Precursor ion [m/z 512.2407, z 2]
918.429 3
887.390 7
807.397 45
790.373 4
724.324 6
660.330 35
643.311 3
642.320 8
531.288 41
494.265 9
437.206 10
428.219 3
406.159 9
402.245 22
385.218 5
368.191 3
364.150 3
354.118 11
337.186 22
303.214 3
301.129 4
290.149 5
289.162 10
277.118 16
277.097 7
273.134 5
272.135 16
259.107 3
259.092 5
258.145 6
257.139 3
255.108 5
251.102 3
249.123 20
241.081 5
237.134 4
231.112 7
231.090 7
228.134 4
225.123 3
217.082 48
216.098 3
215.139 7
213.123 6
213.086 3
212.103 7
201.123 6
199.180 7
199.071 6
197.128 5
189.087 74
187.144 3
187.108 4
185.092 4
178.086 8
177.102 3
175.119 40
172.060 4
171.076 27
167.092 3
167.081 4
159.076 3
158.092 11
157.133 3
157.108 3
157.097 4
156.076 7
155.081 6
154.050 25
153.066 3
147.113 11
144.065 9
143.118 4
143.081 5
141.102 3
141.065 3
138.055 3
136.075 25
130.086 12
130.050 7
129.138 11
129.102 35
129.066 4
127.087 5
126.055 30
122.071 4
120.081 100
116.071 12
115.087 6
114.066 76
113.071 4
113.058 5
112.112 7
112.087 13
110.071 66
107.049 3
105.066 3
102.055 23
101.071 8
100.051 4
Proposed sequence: SEFEEINR, probability 99%
Modified residues: none
Elemental formula: C43H66N12O17
Calculated monoisotopic mass: 1022.4669 Da
Intensity explained: 42%
Backbone bonds with an ion: 6 of 7
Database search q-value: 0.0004
Residues whose order the peaks leave open: S1-E2
Peaks accounted for:
| m/z | ion |
|---|---|
| 102.055 | E immonium |
| 112.087 | R-NH3 immonium |
| 120.081 | F immonium |
| 157.108 | y1-H2O |
| 158.092 | y1-NH3 |
| 175.119 | y1 |
| 189.087 | a2 |
| 199.071 | b2-H2O |
| 217.082 | b2 |
| 257.139 | y4-H2O++ |
| 272.135 | y2-NH3 |
| 289.162 | y2 |
| 364.150 | b3 |
| 385.218 | y3-NH3 |
| 402.245 | y3 |
| 406.159 | int. EFE |
| 531.288 | y4 |
| 642.320 | y5-H2O |
| 660.330 | y5 |
| 790.373 | y6-NH3 |
| 807.397 | y6 |
| 918.429 | y7-H2O |

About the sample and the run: Digestion protease: trypsin.